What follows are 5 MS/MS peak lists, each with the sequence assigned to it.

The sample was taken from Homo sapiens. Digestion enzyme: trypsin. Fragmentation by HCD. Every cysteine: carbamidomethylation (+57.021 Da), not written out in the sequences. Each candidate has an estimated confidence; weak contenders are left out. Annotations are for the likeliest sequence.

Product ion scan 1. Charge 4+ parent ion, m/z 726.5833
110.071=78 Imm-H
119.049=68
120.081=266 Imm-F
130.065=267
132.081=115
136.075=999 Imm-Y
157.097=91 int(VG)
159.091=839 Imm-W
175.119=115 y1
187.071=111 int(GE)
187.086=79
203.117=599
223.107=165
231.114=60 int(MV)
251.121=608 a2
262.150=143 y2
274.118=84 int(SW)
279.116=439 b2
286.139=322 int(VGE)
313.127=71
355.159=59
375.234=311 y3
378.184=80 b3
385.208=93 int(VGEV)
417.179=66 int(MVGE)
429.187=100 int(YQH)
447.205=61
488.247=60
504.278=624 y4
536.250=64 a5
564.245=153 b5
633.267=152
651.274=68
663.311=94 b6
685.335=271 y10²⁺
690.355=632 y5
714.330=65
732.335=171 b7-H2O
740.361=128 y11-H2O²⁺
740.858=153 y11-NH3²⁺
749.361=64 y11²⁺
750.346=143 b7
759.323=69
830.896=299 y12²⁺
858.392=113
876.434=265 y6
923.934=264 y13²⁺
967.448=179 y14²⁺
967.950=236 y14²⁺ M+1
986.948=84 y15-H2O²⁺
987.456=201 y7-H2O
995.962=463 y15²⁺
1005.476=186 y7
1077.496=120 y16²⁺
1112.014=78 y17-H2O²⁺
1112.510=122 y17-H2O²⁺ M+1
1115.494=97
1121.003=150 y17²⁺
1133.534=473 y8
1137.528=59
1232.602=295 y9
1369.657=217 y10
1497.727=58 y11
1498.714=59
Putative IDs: {"FMVGEVSYGSWYQHVQEWWELSR": "99%"}
Calculated mass: 2902.3173 Da
Observed mass: 2902.304 Da

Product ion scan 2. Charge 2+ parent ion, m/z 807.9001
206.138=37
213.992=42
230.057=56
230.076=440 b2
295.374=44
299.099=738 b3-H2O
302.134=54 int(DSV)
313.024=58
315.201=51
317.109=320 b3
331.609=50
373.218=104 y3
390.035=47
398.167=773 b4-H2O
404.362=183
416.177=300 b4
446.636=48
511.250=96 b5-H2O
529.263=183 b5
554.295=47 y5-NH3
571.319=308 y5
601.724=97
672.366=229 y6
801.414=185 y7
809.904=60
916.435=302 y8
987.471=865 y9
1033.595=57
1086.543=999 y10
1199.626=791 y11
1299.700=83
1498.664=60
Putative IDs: {"NDSVIVADQ[Deamidated]TPTPTR": "99%"}
Calculated mass: 1613.7897 Da
Observed mass: 1613.786 Da

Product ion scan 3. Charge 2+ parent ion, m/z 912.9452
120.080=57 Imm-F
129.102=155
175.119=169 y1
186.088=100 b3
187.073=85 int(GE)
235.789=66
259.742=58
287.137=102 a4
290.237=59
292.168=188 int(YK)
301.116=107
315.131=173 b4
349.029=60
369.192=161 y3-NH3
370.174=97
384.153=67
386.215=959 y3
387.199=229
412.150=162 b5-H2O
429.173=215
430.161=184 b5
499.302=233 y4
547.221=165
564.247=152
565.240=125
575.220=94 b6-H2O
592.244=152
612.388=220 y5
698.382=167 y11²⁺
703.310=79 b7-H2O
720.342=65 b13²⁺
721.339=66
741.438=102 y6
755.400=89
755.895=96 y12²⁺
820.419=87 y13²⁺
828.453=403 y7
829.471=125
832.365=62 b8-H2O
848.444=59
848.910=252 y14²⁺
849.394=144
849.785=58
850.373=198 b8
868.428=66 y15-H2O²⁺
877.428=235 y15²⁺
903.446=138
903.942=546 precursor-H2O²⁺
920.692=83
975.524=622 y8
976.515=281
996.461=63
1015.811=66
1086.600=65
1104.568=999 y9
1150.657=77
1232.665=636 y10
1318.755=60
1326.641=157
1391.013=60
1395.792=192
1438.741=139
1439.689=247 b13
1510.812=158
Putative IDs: {"AGGEN[Deamidated]YKEFSELLPNR": "99%"}
Calculated mass: 1823.8690 Da
Observed mass: 1823.876 Da

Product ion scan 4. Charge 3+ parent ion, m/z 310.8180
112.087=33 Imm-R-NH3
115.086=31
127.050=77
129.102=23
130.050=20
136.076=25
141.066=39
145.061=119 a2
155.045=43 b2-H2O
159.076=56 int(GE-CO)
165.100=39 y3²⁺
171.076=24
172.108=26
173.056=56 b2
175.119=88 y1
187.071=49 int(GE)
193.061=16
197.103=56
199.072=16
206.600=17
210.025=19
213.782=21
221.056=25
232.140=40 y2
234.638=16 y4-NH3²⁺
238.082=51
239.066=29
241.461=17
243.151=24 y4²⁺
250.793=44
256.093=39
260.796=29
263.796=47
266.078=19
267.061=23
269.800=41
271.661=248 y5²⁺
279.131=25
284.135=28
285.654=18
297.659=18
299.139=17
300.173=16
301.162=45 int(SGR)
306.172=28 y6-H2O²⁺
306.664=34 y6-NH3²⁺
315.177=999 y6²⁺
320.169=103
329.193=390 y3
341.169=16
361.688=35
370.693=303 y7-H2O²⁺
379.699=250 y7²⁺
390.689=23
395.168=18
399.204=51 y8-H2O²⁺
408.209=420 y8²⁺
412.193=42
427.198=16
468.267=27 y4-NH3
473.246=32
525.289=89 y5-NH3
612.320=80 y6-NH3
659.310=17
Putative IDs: {"DGESGRPGR": "99%"}
Calculated mass: 929.4315 Da
Observed mass: 929.432 Da

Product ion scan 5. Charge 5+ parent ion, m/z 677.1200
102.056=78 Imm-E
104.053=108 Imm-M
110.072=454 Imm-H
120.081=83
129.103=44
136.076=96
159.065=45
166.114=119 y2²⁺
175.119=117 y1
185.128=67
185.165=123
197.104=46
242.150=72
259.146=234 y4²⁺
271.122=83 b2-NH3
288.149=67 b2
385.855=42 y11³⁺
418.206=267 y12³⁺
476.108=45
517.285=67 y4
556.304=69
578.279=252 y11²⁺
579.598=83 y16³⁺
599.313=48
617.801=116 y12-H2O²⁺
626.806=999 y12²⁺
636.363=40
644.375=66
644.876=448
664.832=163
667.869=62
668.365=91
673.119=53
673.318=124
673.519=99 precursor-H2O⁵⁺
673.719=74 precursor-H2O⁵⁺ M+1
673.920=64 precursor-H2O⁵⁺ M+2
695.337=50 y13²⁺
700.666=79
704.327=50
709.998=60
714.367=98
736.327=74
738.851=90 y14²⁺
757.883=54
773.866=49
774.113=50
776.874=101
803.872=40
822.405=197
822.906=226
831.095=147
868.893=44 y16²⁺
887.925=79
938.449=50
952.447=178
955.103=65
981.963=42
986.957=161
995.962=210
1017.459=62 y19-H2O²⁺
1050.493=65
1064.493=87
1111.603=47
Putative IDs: {"MRPGTGAERGGLM[Oxidation]VSEMESHPPSQGPGDGERR": "85%"}
Calculated mass: 3380.5408 Da
Observed mass: 3380.564 Da